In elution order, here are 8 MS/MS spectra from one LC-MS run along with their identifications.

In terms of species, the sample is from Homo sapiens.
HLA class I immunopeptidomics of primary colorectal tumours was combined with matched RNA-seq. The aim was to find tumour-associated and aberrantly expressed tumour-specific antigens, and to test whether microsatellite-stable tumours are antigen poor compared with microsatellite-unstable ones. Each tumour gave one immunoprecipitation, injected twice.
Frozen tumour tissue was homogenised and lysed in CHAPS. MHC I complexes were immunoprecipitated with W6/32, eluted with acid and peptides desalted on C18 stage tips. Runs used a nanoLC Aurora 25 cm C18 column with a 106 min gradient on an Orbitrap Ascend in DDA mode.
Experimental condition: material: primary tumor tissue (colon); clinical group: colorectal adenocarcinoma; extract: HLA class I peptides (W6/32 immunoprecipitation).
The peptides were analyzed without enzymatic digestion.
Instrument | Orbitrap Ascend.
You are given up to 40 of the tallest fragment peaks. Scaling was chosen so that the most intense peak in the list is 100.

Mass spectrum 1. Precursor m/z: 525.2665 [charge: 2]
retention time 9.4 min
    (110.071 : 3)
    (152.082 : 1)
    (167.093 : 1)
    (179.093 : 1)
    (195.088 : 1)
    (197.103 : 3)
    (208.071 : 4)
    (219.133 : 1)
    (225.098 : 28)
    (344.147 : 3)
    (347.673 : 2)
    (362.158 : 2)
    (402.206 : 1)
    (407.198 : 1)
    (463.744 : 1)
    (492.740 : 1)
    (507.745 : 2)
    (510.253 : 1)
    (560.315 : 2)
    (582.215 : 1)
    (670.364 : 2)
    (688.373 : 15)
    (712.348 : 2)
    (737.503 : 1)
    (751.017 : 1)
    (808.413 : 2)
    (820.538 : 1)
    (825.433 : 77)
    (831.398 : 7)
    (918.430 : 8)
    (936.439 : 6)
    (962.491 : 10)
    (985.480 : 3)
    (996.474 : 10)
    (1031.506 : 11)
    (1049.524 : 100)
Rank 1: SHHQRGQSL (99%)
Elemental formula: C42H68N18O14; From protein: Zinc finger protein 445 (ZNF445, P59923); Position in protein: 470-478; Species: Homo sapiens
Assigned peaks: 219.133 is y2, 560.315 is y5, 688.373 is y6, 825.433 is y7, 962.491 is y8, 225.098 is b2, 362.158 is b3, 831.398 is b7, 918.430 is b8, 670.364 is y6-H2O, 808.413 is y7-NH3, 344.147 is b3-H2O, 407.198 is b7-H2O^2+, 197.103 is a2, 1049.524 is prec, 110.071 is immonium H

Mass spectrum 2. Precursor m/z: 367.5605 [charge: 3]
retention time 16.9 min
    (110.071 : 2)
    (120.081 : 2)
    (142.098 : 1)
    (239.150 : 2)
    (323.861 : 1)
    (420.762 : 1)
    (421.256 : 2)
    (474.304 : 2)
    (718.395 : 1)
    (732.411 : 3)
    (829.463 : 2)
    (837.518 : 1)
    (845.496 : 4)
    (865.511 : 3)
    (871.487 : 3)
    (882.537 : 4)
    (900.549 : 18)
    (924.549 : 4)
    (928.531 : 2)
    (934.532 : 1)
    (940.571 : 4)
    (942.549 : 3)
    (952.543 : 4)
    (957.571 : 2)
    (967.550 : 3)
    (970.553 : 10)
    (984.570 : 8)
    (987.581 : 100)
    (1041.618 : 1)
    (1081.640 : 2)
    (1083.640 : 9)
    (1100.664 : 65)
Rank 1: VRSQRVRSL (90%)
Elemental formula: C45H85N19O13; From protein: Striatin-3 (STRN3, Q13033); Position in protein: 195-203; Species: Homo sapiens
Assigned peaks: 474.304 is y4, 845.496 is y7, 882.537 is b7, 984.570 is y8-NH3, 239.150 is b2-NH3, 120.081 is b2-NH3^2+, 865.511 is b7-NH3, 952.543 is b8-NH3, 1100.664 is prec

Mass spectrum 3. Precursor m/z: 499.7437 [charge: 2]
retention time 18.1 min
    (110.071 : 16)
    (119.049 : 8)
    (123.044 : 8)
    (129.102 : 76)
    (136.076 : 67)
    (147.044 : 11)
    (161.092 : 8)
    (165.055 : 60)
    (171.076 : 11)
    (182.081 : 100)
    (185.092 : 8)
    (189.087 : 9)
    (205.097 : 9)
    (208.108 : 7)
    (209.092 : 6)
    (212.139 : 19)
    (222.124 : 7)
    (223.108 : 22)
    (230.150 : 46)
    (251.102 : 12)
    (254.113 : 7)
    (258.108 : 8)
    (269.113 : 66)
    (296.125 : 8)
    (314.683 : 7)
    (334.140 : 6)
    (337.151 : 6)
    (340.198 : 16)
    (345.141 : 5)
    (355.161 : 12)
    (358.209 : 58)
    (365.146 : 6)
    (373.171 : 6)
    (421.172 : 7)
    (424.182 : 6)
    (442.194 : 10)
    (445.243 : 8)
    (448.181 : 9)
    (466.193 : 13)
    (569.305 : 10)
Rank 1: TKQPSSTSY (98%)
Elemental formula: C42H67N11O17; From protein: Protein FAM135A (FAM135A, Q9P2D6); Position in protein: 1178-1186; Species: Homo sapiens
Assigned peaks: 182.081 is y1, 269.113 is y2, 230.150 is b2, 358.209 is b3, 251.102 is y2-H2O, 212.139 is b2-H2O, 340.198 is b3-H2O, 161.092 is int ST-CO, 171.076 is int ST-H2O, 185.092 is int PS, 189.087 is int ST, 373.171 is int PSST, 136.076 is immonium Y

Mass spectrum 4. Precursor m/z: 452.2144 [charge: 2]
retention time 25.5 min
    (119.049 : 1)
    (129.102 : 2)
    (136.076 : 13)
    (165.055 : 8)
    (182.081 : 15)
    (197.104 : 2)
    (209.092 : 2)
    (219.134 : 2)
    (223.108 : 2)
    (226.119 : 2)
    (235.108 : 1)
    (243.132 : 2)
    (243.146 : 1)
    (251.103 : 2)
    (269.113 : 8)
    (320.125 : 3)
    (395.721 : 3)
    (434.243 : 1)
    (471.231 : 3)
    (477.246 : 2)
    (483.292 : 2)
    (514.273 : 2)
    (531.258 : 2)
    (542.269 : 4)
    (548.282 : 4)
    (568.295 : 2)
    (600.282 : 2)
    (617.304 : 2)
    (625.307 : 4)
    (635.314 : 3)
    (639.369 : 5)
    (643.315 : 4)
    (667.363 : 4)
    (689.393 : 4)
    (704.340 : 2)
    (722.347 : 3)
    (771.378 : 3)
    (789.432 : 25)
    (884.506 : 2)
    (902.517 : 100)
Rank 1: NKYAASSY (99%)
Elemental formula: C40H58N10O14
Assigned peaks: 182.081 is y1, 269.113 is y2, 243.146 is b2, 477.246 is b4, 548.282 is b5, 635.314 is b6, 722.347 is b7, 251.103 is y2-H2O, 226.119 is b2-NH3, 531.258 is b5-NH3, 617.304 is b6-H2O, 704.340 is b7-H2O, 434.243 is int KYAA, 136.076 is immonium Y

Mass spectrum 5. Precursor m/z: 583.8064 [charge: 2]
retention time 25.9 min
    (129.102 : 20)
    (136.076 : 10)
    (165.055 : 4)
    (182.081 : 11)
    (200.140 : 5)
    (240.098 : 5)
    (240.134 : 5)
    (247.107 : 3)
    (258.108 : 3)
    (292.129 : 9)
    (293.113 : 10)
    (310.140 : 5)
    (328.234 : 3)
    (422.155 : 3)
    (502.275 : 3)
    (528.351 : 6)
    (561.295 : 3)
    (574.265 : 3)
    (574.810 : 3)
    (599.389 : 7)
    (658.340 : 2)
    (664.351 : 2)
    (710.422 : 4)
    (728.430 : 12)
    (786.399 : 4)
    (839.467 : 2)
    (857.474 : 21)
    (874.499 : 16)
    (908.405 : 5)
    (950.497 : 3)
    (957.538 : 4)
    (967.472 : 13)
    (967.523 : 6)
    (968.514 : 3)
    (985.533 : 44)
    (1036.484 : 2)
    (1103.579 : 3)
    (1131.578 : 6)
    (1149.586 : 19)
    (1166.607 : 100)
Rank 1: AKKSLAEEQY (99%)
Elemental formula: C51H83N13O18; From protein: Probable phospholipid-transporting ATPase IIA (ATP9A, O75110); Position in protein: 602-611; Species: Homo sapiens
Assigned peaks: 182.081 is y1, 310.140 is y2, 967.472 is y8, 200.140 is b2, 328.234 is b3, 528.351 is b5, 599.389 is b6, 728.430 is b7, 857.474 is b8, 985.533 is b9, 292.129 is y2-H2O, 293.113 is y2-NH3, 422.155 is y3-NH3, 710.422 is b7-H2O, 839.467 is b8-H2O, 967.523 is b9-H2O, 968.514 is b9-NH3, 957.538 is a9, 1166.607 is prec, 240.098 is int EQ-H2O, 258.108 is int EQ, 136.076 is immonium Y

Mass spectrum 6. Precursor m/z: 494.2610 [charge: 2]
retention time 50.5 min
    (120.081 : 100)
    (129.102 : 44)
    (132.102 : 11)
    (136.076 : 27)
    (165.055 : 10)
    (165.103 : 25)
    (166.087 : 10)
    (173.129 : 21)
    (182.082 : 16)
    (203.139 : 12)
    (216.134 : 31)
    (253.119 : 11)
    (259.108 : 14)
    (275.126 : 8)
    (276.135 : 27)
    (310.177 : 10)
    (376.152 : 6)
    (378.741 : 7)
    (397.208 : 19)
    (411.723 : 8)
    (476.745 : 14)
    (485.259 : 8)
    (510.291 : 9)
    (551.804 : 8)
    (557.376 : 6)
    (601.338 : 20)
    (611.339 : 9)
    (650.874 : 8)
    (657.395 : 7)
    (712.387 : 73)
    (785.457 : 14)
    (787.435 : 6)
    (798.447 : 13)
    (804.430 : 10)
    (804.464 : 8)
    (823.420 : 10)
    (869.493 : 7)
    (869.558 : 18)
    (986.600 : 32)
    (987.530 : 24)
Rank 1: FQTTISKY (99%)
Elemental formula: C46H70N10O14; From protein: Proteasome activator complex subunit 2 (PSME2, Q9UL46); Position in protein: 160-167; Species: Homo sapiens
Assigned peaks: 182.082 is y1, 310.177 is y2, 397.208 is y3, 510.291 is y4, 611.339 is y5, 712.387 is y6, 276.135 is b2, 823.420 is y7-NH3, 411.723 is y7-H2O^2+, 259.108 is b2-NH3, 485.259 is prec-H2O^2+, 216.134 is int SK, 120.081 is immonium F, 136.076 is immonium Y

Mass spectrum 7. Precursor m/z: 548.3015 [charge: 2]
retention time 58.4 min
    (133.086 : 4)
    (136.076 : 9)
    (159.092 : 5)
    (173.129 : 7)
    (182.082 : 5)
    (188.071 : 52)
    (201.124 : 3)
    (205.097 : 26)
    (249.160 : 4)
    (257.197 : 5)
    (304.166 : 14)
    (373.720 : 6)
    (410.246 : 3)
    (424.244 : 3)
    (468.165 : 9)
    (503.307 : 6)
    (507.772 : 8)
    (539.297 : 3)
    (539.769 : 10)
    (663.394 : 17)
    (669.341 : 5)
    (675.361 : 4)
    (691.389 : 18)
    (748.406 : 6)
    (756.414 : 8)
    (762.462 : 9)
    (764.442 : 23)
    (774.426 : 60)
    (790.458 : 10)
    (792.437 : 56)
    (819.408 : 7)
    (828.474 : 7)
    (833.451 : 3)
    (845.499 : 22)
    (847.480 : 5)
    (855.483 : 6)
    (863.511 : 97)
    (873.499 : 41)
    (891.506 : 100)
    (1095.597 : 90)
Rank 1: RKYGSVTVW (90%)
Elemental formula: C51H78N14O13; From protein: Serine/threonine-protein phosphatase 4 catalytic subunit (PPP4C, P60510); Position in protein: 132-140; Species: Homo sapiens
Assigned peaks: 205.097 is y1, 304.166 is y2, 691.389 is b6, 792.437 is b7, 891.506 is b8, 774.426 is b7-H2O, 873.499 is b8-H2O, 663.394 is a6, 764.442 is a7, 863.511 is a8, 539.297 is prec-H2O^2+, 1095.597 is prec, 173.129 is int VT-CO, 201.124 is int VT, 136.076 is immonium Y, 159.092 is immonium W

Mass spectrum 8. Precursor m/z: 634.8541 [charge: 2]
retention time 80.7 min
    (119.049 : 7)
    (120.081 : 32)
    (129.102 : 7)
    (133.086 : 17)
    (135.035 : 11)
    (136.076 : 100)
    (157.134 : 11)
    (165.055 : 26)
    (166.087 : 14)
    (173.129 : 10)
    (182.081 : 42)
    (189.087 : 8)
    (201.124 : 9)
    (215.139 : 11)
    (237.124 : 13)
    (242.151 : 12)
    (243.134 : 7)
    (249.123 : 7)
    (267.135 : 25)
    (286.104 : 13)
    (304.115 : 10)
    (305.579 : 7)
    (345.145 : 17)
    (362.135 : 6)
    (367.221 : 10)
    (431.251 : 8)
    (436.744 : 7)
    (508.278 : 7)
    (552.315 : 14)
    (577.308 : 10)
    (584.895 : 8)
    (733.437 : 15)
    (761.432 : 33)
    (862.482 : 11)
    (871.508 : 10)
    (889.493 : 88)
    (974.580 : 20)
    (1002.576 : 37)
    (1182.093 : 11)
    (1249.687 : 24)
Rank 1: RKYEAIQLTF (99%)
Elemental formula: C59H93N15O16; From protein: Structural maintenance of chromosomes protein 3 (SMC3, Q9UQE7); Position in protein: 1024-1033; Species: Homo sapiens
Assigned peaks: 166.087 is y1, 267.135 is y2, 508.278 is y4, 577.308 is b4, 761.432 is b6, 889.493 is b7, 1002.576 is b8, 552.315 is b9^2+, 249.123 is y2-H2O, 733.437 is a6, 974.580 is a8, 215.139 is int LT, 242.151 is int IQ, 120.081 is immonium F, 136.076 is immonium Y